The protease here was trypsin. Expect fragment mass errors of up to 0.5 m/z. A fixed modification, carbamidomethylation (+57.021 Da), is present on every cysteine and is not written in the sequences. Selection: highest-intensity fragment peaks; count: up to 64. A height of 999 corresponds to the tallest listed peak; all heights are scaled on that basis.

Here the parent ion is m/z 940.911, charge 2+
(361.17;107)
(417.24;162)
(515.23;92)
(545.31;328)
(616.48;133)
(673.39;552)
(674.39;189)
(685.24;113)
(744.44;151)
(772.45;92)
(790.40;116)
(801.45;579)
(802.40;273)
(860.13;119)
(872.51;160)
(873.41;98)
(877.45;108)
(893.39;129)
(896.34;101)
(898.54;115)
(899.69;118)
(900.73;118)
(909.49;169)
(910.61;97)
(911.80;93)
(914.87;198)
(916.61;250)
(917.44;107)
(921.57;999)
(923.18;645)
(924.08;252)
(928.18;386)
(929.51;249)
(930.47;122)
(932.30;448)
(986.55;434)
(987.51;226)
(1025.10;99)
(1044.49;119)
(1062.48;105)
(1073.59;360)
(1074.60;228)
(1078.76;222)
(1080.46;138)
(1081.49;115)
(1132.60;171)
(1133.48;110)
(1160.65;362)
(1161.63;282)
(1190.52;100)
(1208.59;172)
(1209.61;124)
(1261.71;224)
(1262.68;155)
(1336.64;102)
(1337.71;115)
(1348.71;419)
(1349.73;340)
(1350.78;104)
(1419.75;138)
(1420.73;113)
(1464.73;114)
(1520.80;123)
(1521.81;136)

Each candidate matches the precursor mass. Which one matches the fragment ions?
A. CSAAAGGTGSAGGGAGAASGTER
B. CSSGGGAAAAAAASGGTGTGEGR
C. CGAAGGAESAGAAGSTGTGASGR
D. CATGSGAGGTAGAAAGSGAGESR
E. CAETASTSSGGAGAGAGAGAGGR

E: CAETASTSSGGAGAGAGAGAGGR.

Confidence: 99%
Identified fragments: 801.45 = y11; 673.39 = y9; 932.30 = precursor-H2O++; 986.55 = y14; 1348.71 = y18; 1160.65 = y16; 1073.59 = y15; 1349.73 = y18 isotope; 545.31 = y7; 1161.63 = y16 isotope; 802.40 = y11 isotope; 929.51 = y13; 1074.60 = y15 isotope; 987.51 = y14 isotope; 1261.71 = y17; 674.39 = y9 isotope; 1208.59 = b14; 417.24 = y5; 872.51 = y12; 1262.68 = y17 isotope; 744.44 = y10; 1080.46 = b12; 1419.75 = y19; 1521.81 = b19; 616.48 = y8; 1209.61 = b14 isotope; 1520.80 = y20; 930.47 = y13 isotope; 790.40 = b8-H2O; 1081.49 = b12 isotope; 1464.73 = b18; 1420.73 = y19 isotope; 877.45 = b9-H2O; 361.17 = b3; 1062.48 = b12-H2O; 1336.64 = b16; 1190.52 = b14-H2O; 873.41 = y12 isotope; 515.23 = b5-H2O